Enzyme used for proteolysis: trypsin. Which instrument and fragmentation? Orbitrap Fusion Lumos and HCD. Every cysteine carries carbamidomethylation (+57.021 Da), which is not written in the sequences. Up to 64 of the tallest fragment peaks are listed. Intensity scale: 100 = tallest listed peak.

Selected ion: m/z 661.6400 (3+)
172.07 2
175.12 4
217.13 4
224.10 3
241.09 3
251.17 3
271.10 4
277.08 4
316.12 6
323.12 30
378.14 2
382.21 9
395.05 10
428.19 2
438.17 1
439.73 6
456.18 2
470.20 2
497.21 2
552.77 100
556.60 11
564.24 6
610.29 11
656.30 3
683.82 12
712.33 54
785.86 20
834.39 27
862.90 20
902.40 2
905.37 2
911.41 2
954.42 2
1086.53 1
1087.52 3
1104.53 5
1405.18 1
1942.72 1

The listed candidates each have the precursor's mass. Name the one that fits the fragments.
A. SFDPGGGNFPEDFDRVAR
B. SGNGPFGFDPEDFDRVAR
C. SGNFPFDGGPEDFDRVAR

B fits best. Looking at matched b and y ions, we get 6 for A, 13 for B and 7 for C.

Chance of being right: 0.99
Fragment assignments:
y9^2+	552.77
y12^2+	712.33
y14^2+	834.39
y13^2+	785.86
y15^2+	862.90
y11^2+	683.82
y10^2+	610.29
y6^2+	382.21
b4	316.12
y7^2+	439.73
internal-PFGFD	564.24
y9	1104.53
y1	175.12
b3-H2O	241.09
y4^2+	251.17
y9-NH3	1087.52
y16-NH3^2+	911.41
internal-GN	172.07
y9-H2O	1086.53